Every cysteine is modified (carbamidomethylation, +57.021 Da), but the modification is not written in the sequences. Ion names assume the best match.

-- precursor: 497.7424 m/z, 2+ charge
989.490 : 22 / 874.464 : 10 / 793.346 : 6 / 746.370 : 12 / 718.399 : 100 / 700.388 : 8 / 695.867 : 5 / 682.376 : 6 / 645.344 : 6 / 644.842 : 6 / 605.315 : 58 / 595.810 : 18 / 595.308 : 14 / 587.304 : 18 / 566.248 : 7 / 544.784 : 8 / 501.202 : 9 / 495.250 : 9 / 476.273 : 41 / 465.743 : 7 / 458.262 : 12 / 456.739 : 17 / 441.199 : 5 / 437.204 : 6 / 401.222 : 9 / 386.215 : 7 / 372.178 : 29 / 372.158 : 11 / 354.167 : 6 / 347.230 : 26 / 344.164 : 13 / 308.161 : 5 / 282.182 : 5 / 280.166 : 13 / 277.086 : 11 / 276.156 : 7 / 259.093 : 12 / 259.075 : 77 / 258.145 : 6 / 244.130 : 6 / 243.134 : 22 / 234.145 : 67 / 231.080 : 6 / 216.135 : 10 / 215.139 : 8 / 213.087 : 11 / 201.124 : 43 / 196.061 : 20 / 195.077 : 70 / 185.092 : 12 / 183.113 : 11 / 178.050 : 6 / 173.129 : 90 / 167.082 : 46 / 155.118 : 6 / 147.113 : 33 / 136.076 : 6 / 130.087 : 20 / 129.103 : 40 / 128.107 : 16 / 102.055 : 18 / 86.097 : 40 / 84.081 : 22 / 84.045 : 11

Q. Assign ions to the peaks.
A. {"147.113": "y1 +K", "234.145": "y2 +S", "347.230": "y3 +I", "476.273": "y4 +E", "605.315": "y5 +E", "718.399": "y6 +L", "277.086": "b2 +EM(ox)", "129.103": "y1-H2O", "130.087": "y1-NH3", "216.135": "y2-H2O", "458.262": "y4-H2O", "587.304": "y5-H2O", "700.388": "y6-H2O", "213.087": "b2-CH4SO", "259.075": "b2-H2O", "372.158": "b3-H2O", "501.202": "b4-H2O", "102.055": "a1", "465.743": "precursor-CH4SO(2+)", "173.129": "int. IS-CO", "183.113": "int. IS-H2O", "201.124": "int. IS", "215.139": "int. LE-CO", "243.134": "int. LE", "259.093": "int. EE", "354.167": "int. LEE-H2O", "372.178": "int. LEE", "84.045": "Imm-E-H2O", "84.081": "Imm-K-NH3", "86.097": "Imm-L/I"}

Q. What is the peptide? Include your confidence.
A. EM(ox)LEEISK
Match confidence: confident

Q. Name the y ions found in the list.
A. y1, y2, y3, y4, y5 and y6.

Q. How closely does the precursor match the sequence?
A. Theoretical m/z 497.7417; mass error +1.4 ppm.

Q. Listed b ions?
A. b2.